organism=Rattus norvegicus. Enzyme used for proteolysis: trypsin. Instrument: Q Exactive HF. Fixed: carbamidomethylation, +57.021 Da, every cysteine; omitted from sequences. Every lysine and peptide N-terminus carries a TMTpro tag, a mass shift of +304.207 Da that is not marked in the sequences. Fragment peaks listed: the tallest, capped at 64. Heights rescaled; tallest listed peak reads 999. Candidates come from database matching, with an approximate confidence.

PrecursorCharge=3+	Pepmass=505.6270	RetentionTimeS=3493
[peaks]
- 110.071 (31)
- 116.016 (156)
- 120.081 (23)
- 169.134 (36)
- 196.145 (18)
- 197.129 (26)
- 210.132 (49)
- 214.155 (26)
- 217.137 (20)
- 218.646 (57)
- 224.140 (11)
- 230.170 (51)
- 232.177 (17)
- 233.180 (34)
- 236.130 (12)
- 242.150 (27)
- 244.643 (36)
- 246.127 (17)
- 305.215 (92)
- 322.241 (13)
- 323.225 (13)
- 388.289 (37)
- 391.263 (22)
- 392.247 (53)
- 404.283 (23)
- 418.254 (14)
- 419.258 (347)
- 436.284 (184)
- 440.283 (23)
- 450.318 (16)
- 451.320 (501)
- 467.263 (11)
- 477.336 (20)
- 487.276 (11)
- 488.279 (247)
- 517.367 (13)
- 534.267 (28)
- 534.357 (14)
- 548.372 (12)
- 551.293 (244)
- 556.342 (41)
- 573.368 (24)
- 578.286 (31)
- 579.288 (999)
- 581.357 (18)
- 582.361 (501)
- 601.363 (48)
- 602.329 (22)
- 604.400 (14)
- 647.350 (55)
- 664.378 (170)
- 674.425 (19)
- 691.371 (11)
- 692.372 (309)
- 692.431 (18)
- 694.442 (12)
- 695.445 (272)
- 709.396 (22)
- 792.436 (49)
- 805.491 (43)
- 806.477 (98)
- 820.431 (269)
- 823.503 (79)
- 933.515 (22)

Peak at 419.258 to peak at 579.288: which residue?
The step is 160.030; cysteine (C) with carbamidomethylation has residue mass 160.031 and matches it.

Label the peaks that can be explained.
451.320 y1 +K, 582.361 y2 +M, 695.445 y3 +L, 823.503 y4 +Q, 419.258 b1 +N, 579.288 b2 +C, 692.372 b3 +I, 820.431 b4 +Q, 933.515 b5 +L, 805.491 y4-H2O, 806.477 y4-NH3, 391.263 a1, 551.293 a2, 664.378 a3, 792.436 a4, 214.155 internal IQ-CO, 242.150 internal IQ, 305.215 tag ion

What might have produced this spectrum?
NCIQLMK - 99%